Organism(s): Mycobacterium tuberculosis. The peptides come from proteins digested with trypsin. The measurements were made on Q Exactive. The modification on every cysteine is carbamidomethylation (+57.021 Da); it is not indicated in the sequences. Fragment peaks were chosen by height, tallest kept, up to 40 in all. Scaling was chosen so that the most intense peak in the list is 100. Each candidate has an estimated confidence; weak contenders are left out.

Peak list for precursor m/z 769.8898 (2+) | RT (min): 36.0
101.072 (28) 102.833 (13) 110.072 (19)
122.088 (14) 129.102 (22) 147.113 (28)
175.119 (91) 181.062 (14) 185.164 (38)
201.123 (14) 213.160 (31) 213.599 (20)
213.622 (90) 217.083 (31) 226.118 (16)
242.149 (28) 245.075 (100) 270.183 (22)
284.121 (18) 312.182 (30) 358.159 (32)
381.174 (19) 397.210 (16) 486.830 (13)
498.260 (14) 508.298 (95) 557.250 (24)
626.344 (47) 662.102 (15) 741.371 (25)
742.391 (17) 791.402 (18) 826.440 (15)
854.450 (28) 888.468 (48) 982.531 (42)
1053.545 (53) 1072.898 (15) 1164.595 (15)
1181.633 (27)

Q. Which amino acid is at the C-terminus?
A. R, arginine.

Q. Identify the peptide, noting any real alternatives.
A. DELQAQIDKWHR (very strong)

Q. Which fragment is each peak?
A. 101.072 imm. Q, 110.072 imm. H, 175.119 y1, 217.083 a2, 242.149 internal LQ, 245.075 b2, 312.182 y2, 358.159 b3, 498.260 y3, 557.250 b5, 626.344 y4, 741.371 y5, 854.450 y6, 982.531 y7, 1053.545 y8, 1164.595 y9-NH3, 1181.633 y9

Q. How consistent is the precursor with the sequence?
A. We calculate m/z 769.8891, so the error is +0.8 ppm.